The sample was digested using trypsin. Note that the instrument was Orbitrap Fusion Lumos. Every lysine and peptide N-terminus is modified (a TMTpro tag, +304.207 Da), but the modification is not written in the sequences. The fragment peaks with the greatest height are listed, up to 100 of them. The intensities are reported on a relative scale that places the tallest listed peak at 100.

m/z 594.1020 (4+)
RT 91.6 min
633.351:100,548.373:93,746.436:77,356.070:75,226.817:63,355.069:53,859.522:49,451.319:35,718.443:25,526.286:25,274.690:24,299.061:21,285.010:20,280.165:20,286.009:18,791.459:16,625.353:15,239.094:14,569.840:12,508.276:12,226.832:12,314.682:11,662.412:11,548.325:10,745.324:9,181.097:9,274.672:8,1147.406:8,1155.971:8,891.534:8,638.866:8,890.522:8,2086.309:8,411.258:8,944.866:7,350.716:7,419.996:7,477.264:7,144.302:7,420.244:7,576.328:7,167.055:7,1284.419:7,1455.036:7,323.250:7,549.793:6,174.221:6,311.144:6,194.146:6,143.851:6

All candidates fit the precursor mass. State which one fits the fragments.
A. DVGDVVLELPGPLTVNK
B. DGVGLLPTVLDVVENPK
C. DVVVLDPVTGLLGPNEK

B, DGVGLLPTVLDVVENPK. The b and y ion matches total 3 for A, 12 for B and 3 for C.

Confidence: 0.99
Peak identities: 451.319 [y1], 548.373 [y2], 274.690 [y2^2+], 662.412 [y3], 791.459 [y4], 890.522 [y5], 420.244 [b1], 477.264 [b2], 576.328 [b3], 633.351 [b4], 746.436 [b5], 859.522 [b6], 718.443 [a5], 411.258 [internal-LPTV], 526.286 [internal-PTVLD], 625.353 [internal-PTVLDV]